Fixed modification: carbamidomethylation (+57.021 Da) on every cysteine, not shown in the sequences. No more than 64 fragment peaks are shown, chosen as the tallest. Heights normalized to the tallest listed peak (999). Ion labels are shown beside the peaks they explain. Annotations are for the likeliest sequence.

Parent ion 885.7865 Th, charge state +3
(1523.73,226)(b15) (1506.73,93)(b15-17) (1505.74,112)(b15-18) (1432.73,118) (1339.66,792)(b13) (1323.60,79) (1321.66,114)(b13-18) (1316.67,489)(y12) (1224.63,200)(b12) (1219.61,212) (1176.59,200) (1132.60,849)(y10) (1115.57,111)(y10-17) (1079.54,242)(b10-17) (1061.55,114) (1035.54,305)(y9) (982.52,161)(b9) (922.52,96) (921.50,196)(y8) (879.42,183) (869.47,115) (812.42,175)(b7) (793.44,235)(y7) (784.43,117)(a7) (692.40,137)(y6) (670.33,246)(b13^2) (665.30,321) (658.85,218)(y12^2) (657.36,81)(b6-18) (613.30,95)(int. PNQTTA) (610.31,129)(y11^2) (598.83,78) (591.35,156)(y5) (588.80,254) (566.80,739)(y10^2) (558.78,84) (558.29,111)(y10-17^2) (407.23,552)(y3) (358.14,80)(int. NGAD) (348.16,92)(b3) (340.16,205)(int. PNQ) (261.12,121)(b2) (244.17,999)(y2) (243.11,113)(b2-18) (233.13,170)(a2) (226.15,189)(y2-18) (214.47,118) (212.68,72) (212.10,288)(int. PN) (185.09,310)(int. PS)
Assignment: YPSLTIHGINGADPSPNQTTAIYPK, high
PTMs: none
Theoretical neutral mass: 2654.3340 Da
Error: +1.4 ppm
Explained intensity: 82%
Bond coverage: 15 of 24
Source protein: Peptidase M20 dimerisation domain-containing protein (ASPBRDRAFT_164186, A0A1L9U3D3)
Position in protein: 278-302
Organism: Aspergillus brasiliensis

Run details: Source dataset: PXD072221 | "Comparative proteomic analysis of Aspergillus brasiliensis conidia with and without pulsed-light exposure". Organism: Aspergillus brasiliensis CBS 101740. Experimental condition: strain: CBS 101740; material: conidia; treatment: pulsed light; dose: 1.24 J/cm2. The protease used was trypsin. The peptides were measured on Q Exactive HF.